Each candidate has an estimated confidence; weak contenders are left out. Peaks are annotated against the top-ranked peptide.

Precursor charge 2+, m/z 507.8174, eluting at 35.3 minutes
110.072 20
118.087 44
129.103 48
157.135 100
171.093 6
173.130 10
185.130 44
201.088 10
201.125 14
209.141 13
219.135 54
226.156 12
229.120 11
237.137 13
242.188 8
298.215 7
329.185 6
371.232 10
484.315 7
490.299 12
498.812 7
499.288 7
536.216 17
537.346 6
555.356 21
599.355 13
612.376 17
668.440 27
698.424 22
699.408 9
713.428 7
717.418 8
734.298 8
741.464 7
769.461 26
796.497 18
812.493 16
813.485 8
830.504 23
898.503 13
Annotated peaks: 118.087 = y1 +V, 219.135 = y2 +T, 717.418 = y6, 830.504 = y7 +I, 185.130 = b2 +AI, 298.215 = b3 +I, 555.356 = b5 +KE, 668.440 = b6 +I, 796.497 = b7 +Q, 201.125 = y2-H2O, 329.185 = y3-H2O, 699.408 = y6-H2O, 812.493 = y7-H2O, 813.485 = y7-NH3, 537.346 = b5-H2O, 157.135 = a2, 498.812 = p-H2O²⁺, 242.188 = internal IK, 371.232 = internal IKE, 484.315 = internal IIKE, 499.288 = internal KEIQ
Potential peptides:
1. AIIKEIQTV (99%)
Chemical formula: C46H83N11O14
Mass error: +8.0 ppm
Matched intensity: 61%
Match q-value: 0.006
From protein: Aromatase (CYP19A1, P11511)
Position in protein: 331-339
Protein's organism: Homo sapiens

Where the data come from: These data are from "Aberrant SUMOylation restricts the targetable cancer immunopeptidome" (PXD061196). The biological source of the sample is Homo sapiens. The study asks how aberrant SUMOylation shapes the HLA class-I immunopeptidome of lymphoma and other cancer cells. A panel of lymphoma cell lines was profiled by HLA-I ligandomics, and selected lines were treated with the SUMOylation inhibitor subasumstat (TAK-981), IFN-gamma or both. This deposit holds a single HLA class-I ligand run from one untreated panel cell line. Sample conditions: strain: Karpas-1106P; material: cells (cell line); health: primary mediastinal large B-cell lymphoma; extract: HLA class-I bound peptides (W6/32 immunopurification). Measurement was carried out with no protease digestion. Data were collected with HCD fragmentation on Q Exactive.